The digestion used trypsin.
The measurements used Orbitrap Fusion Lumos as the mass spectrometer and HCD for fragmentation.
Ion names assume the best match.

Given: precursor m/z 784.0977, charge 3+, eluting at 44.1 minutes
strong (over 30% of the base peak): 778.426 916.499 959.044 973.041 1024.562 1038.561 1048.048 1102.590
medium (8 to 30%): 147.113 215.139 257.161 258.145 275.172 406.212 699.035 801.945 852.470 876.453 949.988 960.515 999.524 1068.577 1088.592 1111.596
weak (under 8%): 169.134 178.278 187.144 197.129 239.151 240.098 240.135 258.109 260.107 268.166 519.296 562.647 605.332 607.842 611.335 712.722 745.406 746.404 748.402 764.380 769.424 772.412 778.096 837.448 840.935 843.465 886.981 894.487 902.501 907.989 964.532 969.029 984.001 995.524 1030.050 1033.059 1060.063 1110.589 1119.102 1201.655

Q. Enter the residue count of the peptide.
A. 20 residues in total.

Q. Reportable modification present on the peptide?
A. No modifications to list.

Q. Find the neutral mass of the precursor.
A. Evaluating 3 × (m/z − 1.00728) gives 2349.271 Da.

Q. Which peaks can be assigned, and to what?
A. y1 = 147.11; y2 = 275.17; y3 = 406.21; y4 = 519.30; y6 = 748.40; y16(2+) = 969.03; y17(2+) = 1033.06; y18(2+) = 1068.58; y18(3+) = 712.72; y19(2+) = 1119.10; y19(3+) = 746.40; b2 = 215.14; b11(2+) = 607.84; b13(2+) = 745.41; b14(2+) = 801.95; b15(2+) = 852.47; b16(2+) = 916.50; b17(2+) = 973.04; b18(2+) = 1038.56; b19(2+) = 1102.59; y2-H2O = 257.16; y2-NH3 = 258.15; y14-NH3(2+) = 837.45; y15-NH3(2+) = 886.98; y16-NH3(2+) = 960.52; y18-NH3(2+) = 1060.06; y19-NH3(2+) = 1110.59; b2-H2O = 197.13; b3-H2O = 268.17; b16-NH3(2+) = 907.99; b17-NH3(2+) = 964.53; b18-NH3(2+) = 1030.05; a2 = 187.14; parent-H2O(3+) = 778.10; parent-NH3(3+) = 778.43; MQ internal = 260.11

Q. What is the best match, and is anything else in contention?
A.
* LTAQFVARNGRQFLTQLMQK, 0.99